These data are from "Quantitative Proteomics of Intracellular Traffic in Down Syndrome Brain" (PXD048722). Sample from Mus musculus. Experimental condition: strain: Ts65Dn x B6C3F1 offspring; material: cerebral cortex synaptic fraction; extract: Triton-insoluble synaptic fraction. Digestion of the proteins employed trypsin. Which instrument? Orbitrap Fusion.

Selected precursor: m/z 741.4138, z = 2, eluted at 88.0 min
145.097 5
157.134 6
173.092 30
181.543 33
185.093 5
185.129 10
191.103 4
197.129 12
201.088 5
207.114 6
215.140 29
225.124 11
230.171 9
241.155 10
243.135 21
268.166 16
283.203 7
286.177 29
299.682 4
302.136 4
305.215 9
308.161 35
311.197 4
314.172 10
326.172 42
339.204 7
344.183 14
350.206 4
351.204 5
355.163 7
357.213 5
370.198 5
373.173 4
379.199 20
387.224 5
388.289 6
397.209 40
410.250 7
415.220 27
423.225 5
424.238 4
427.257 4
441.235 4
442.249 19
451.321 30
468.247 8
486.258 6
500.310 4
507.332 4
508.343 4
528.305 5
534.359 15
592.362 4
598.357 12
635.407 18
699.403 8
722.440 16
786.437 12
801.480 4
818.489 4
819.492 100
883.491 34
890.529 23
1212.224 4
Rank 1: EITALAPSTM(ox)K(tmtpro)
Confidence in the match: firm
Calculated mass: 1480.8132 Da | Matched intensity: 64% | Backbone bonds with an ion: 9 of 10 | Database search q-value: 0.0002 | Precursor neutral mass: 1480.813 Da
Labelled peaks:
| m/z | ion |
|---|---|
| 451.321 | y1 +K(tmtpro) |
| 598.357 | y2 +M(ox) |
| 699.403 | y3 +T |
| 786.437 | y4 +S |
| 883.491 | y5 +P |
| 442.249 | y5++ |
| 243.135 | b2 +EI |
| 344.183 | b3 +T |
| 415.220 | b4 +A |
| 528.305 | b5 +L |
| 534.359 | y2-CH4SO |
| 635.407 | y3-CH4SO |
| 722.440 | y4-CH4SO |
| 819.492 | y5-CH4SO |
| 410.250 | y5-CH4SO++ |
| 890.529 | y6-CH4SO |
| 225.124 | b2-H2O |
| 326.172 | b3-H2O |
| 397.209 | b4-H2O |
| 215.140 | a2 |
| 387.224 | a4 |
| 500.310 | a5 |
| 268.166 | int. ITA-H2O |
| 286.177 | int. ITA |
| 357.213 | int. TALA |
| 305.215 | whole tag |